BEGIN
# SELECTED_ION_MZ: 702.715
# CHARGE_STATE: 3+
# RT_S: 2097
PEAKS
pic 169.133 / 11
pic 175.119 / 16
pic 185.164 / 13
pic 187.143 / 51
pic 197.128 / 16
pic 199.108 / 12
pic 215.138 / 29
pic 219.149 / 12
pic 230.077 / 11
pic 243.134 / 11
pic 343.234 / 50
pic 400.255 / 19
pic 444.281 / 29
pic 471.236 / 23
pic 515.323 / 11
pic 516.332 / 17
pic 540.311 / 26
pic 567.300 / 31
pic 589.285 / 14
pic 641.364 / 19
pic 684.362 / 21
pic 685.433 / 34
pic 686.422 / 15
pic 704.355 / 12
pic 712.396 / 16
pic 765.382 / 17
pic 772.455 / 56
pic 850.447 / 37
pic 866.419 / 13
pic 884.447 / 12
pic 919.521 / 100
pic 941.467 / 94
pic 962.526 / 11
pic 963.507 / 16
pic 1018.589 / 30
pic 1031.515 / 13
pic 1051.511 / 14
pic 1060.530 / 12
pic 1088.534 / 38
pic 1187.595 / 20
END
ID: K[Carbamidomethyl]PSAVTANDFVFSGLATPVK
Confidence in the match: 35%
Other possibilities: [Carbamidomethyl]-KPSAVTANDFVFSGLATPVK - 30%
Annotated peaks (first sequence): 169.133 is internal PV-CO; 197.128 is internal PV; 199.108 is internal TP; 230.077 is internal ND; 343.234 is y3; 444.281 is y4; 471.236 is b9^2+; 515.323 is y5; 540.311 is b5; 641.364 is b6; 712.396 is b7; 772.455 is y8; 919.521 is y9; 941.467 is b9; 1018.589 is y10; 1088.534 is b10; 1187.595 is b11

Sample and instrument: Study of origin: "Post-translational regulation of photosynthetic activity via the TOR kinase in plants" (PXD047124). Biological source: Nicotiana benthamiana. Agroinfiltrated leaves; biotin-labelled proteins enriched on streptavidin beads, or GFP-fusions immunoprecipitated with anti-GFP nanobody beads; on-bead or S-trap trypsin digestion; C18 nanoLC, Q Exactive Plus positive mode, top-10 DDA. Recorded for this sample: material: leaf; treatment: biotin labelling; extract: streptavidin enrichment of biotinylated proteins. Digestion was done with trypsin. Peptide fragmentation: HCD.